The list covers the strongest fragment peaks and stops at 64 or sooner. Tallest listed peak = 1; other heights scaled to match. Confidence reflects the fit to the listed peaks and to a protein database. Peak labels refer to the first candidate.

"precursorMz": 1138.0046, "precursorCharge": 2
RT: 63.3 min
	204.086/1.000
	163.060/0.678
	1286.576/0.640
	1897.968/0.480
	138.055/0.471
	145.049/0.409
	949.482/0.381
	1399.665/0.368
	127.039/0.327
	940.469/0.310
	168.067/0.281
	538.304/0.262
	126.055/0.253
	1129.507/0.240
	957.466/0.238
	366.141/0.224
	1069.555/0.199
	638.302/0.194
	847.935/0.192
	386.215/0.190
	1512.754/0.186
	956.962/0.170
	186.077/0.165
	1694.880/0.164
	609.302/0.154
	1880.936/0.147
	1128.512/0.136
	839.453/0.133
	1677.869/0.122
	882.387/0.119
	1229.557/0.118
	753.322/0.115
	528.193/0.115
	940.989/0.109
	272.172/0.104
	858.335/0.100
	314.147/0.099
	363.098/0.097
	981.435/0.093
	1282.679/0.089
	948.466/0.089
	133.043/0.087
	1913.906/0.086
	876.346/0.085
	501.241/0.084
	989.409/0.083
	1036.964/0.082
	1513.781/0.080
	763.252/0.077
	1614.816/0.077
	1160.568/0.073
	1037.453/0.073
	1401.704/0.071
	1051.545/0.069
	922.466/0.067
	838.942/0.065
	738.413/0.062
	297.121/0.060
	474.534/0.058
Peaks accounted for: 272.172 y2, 386.215 y3, 501.241 y4, 638.302 y5, 753.322 y6, 882.387 y7, 981.435 y8, 1128.512 y9, 1229.557 y10, 1286.576 y11, 1399.665 y12, 1512.754 y13, 956.962 y17++, 1036.964 y18++, 363.098 b3, 763.252 b7, 876.346 b8, 989.409 b9, 858.335 b8-H2O, 1129.507 prec-NH3++, 133.043 immonium C(cam), 957.466 y17++ isotope
Likeliest peptide: SDC(cam)PDSTLLGTFVEN(deam)HDNPR
Assignment confidence: 99%
Modifications: carbamidomethylation on C3 and deamidation on N15 | Molecular formula: C94H143N27O37S | Precursor mass error: +3.8 ppm | Share of listed intensity explained: 32% | Bond coverage: 14 of 19 | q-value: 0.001 | Residues the ladder does not order: S1-D2, P4-T7, P19-R20

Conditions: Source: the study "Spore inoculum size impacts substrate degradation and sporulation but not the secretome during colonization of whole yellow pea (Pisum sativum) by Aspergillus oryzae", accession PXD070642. Species in the dataset: Lathyrus oleraceus and Aspergillus oryzae RIB40. Sample details: material: aqueous extract of colonized pea; time: 7 days; medium: whole yellow pea (solid-state fermentation). Cleavage enzyme: trypsin. The instrument was Orbitrap Exploris 480.